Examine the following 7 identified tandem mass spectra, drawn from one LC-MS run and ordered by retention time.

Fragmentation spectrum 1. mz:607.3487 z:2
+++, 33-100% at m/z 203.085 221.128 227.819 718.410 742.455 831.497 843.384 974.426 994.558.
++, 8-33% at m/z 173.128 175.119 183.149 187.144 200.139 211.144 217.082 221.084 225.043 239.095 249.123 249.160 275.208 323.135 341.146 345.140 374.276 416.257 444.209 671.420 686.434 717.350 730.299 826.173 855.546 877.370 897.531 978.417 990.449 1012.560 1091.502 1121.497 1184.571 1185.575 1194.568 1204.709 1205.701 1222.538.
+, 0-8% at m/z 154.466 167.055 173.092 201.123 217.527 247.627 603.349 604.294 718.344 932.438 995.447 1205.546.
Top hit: EAGTIAGLNVLR (confidence 85%)
Modifications: none
Chemical formula: C52H92N16O17
Calculated mass: 1212.6826 Da
Mass error: +0.2 ppm
Protein: Chaperone protein DnaK (dnaK, O69298)
Residues whose order the peaks leave open: E1-T4, G7-L11
Peak labels: y1 = 175.119, y6 = 671.420, y7 = 742.455, y8 = 855.546, b4-H2O = 341.146, a2 = 173.092

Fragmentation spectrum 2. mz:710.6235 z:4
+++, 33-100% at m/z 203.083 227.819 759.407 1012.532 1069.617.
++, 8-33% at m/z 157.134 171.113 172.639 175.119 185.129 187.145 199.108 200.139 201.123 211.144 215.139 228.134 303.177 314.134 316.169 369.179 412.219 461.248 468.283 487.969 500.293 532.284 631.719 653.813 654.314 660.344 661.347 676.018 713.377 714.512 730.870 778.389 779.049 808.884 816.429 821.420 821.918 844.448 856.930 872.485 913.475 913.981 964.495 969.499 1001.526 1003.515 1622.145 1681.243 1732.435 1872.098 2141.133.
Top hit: IPSAVGYQPTLASEMGKFQERITSTK (confidence 90%)
Modifications: none
Chemical formula: C125H203N33O40S
Calculated mass: 2838.4586 Da
Mass error: +2.2 ppm
Protein: ATP synthase subunit beta (atpD, Q0PC30)
Residues whose order the peaks leave open: I1-P2, S3-V5, G6-Q8, T10-L11, S13-E14, M15-Q19, E20-K26
Peak labels: y12(2+) = 713.377, y14(2+) = 821.420, y15(2+) = 856.930, y18(2+) = 1012.532, b2 = 211.144, b5 = 468.283, b8 = 816.429, b9 = 913.475, b19(2+) = 1003.515, y14(2+)+i = 821.918

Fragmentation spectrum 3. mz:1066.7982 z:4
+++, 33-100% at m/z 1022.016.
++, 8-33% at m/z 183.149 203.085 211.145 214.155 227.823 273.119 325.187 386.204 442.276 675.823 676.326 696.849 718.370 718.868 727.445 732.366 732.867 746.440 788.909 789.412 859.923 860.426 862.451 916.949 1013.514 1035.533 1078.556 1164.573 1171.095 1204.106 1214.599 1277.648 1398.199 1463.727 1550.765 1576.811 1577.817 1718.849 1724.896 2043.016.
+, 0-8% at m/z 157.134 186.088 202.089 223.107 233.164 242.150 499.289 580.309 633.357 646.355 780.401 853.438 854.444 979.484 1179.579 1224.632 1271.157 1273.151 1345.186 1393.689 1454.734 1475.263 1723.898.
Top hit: AIGPYSAYREANGLLFISGQLPINPASGEIESSDIKEQTK (confidence 90%)
Modifications: none
Chemical formula: C189H299N49O63
Calculated mass: 4263.1699 Da
Mass error: -1.5 ppm
Residues whose order the peaks leave open: A1-G3, P4-A11, N12-G13, G19-Q20, P22-I23, P25-A26, S27-E29, S32-D34, K36-K40
Peak labels: y5 = 633.357, y6 = 746.440, y9 = 1035.533, y10 = 1164.573, y11 = 1277.648, y14 = 1550.765, y16 = 1718.849, y16(2+) = 859.923, y17(2+) = 916.949, y19 = 2043.016, y19(2+) = 1022.016, y20(2+) = 1078.556, y22(2+) = 1171.095, y23(2+) = 1214.599, y24(2+) = 1271.157, b3 = 242.150, b11 = 1179.579, b13(2+) = 675.823, b14 = 1463.727, b14(2+) = 732.366, b15 = 1576.811, b15(2+) = 788.909, b16 = 1723.898, b16(2+) = 862.451, y19-NH3(2+) = 1013.514, b15-NH3(2+) = 780.401, b16-H2O(2+) = 853.438, a2 = 157.134, a3 = 214.155, internal LP-CO = 183.149, internal AN = 186.088, internal LP = 211.145, internal SGQ = 273.119, internal PIN = 325.187, internal KEQ = 386.204, internal IKEQ = 499.289, internal PINPAS = 580.309, b13(2+)+i = 676.326, b14(2+)+i = 732.867, b15(2+)+i = 789.412, y16(2+)+i = 860.426, b15+i = 1577.817, b16+i = 1724.896

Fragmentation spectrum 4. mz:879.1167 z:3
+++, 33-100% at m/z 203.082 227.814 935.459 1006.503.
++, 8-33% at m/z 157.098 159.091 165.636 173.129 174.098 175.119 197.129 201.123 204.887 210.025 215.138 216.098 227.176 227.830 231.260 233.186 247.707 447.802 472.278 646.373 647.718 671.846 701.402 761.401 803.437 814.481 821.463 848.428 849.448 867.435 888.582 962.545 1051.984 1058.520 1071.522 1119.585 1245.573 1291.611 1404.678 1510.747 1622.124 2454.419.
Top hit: IEKFDAVENIDEIIASSDGIMVAR (confidence 90%)
Modifications: none
Chemical formula: C114H187N29O40S
Calculated mass: 2634.3211 Da
Mass error: +2.7 ppm
Protein: Pyruvate kinase (pyk, A0A698FK31)
Residues whose order the peaks leave open: I1-V7, E8-I13, G19-A23
Peak labels: y1 = 175.119, y6 = 646.373, y7 = 761.401, y8 = 848.428, y9 = 935.459, y10 = 1006.503, y11 = 1119.585, b7 = 803.437, a2 = 215.138

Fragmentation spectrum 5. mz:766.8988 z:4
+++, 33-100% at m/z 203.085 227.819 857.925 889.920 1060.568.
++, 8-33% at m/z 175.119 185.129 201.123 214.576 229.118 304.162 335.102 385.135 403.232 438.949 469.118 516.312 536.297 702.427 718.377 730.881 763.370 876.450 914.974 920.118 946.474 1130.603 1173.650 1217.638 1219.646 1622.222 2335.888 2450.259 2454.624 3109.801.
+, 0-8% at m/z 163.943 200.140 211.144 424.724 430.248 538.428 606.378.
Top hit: YKDLQDIIAILGM[+15.9949]DELSEEDKLIVER (confidence 90%)
Modifications: oxidation on M13
Chemical formula: C134H222N32O47S
Calculated mass: 3063.5686 Da
Mass error: -0.8 ppm
Protein: ATP synthase subunit beta (atpD, A0A6C7USV9)
Residues whose order the peaks leave open: Y1-D6, I8-A9, G12-L16, E18-L22
Peak labels: y1 = 175.119, y2 = 304.162, y3 = 403.232, y4 = 516.312, y9 = 1130.603, y10 = 1217.638, y15(2+) = 889.920, y16(2+) = 946.474, b6 = 763.370, b7 = 876.450, b9 = 1060.568, b10 = 1173.650, y15-CH4SO(2+) = 857.925

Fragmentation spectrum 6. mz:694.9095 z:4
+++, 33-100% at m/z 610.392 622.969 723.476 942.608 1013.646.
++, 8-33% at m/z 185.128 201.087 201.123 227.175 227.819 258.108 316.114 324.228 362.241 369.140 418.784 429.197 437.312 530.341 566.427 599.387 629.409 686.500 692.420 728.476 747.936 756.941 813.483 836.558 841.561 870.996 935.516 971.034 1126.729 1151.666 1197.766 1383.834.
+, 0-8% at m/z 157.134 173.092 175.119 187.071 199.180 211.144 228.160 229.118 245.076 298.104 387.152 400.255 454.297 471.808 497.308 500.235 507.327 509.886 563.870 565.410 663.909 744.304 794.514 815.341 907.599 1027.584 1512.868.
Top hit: TGKPLLIIAEDIEGEALATLVVNKLR (confidence 99%)
Modifications: none
Chemical formula: C125H218N32O38
Calculated mass: 2775.6110 Da
Mass error: -0.8 ppm
Protein: Chaperonin GroEL (groEL, O69289)
Residues whose order the peaks leave open: T1-L5, N23-L25
Peak labels: y1 = 175.119, y4 = 530.341, y5 = 629.409, y6 = 728.476, y7 = 841.561, y8 = 942.608, y8(2+) = 471.808, y9 = 1013.646, y9(2+) = 507.327, y10 = 1126.729, y10(2+) = 563.870, y11 = 1197.766, y11(2+) = 599.387, y12(2+) = 663.909, y13 = 1383.834, y13(2+) = 692.420, y14 = 1512.868, y14(2+) = 756.941, y15(2+) = 813.483, y16(2+) = 870.996, y17(2+) = 935.516, y18(2+) = 971.034, y19(2+) = 1027.584, b5 = 497.308, b6 = 610.392, b7 = 723.476, b7(2+) = 362.241, b8 = 836.558, b8(2+) = 418.784, b9 = 907.599, b9(2+) = 454.297, b11 = 1151.666, y14-H2O(2+) = 747.936, internal IA-CO = 157.134, internal AT = 173.092, internal IA = 185.128, internal EG = 187.071, internal LL-CO = 199.180, internal AE = 201.087, internal DI-CO = 201.123, internal PL = 211.144, internal LL = 227.175, internal DI = 229.118, internal ED = 245.076, internal GEA = 258.108, internal AED-H2O = 298.104, internal AED = 316.114, internal PLL = 324.228, internal EGEA = 387.152, internal IAED = 429.197, internal PLLI = 437.312

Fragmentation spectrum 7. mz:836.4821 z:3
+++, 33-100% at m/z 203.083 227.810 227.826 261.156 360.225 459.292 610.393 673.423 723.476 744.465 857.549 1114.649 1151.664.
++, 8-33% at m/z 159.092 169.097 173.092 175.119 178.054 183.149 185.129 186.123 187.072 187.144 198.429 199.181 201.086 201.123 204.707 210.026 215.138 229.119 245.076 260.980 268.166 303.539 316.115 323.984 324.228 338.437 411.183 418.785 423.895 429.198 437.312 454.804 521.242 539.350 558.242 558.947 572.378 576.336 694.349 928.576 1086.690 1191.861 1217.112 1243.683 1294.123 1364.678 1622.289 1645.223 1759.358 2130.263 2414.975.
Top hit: TGKPLLIIAEDIEGEALATLVVNK (confidence 99%)
Modifications: none
Chemical formula: C113H195N27O36
Calculated mass: 2506.4258 Da
Mass error: -0.5 ppm
Protein: Chaperonin GroEL (groEL, O69289)
Residues whose order the peaks leave open: T1-L6, A9-D11, G14-E15, N23-K24
Peak labels: y2 = 261.156, y3 = 360.225, y4 = 459.292, y5 = 572.378, y6 = 673.423, y7 = 744.465, y8 = 857.549, y9 = 928.576, y11 = 1114.649, y12 = 1243.683, b6 = 610.393, b7 = 723.476, b8(2+) = 418.785, b11 = 1151.664, b11(2+) = 576.336, internal AED = 316.115, internal PLL = 324.228, internal IAED = 429.198, internal PLLI = 437.312

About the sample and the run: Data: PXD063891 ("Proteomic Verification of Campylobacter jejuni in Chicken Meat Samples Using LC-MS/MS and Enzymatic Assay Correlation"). Taxonomy: Campylobacter jejuni. Colonies lysed in urea or SDS loading buffer with heat, short SDS-PAGE stacking into one band, in-gel trypsin digestion, desalting; nanoLC C18 20-min gradient, Orbitrap Exploris 240 positive mode DDA. The sample: material: bacterial colonies isolated from retail chicken meat; medium: selective agar, microaerobic, 37 °C; extract: whole-cell lysate, in-gel trypsin digest. For digestion, trypsin was used. The peptides were measured on Orbitrap Exploris 240.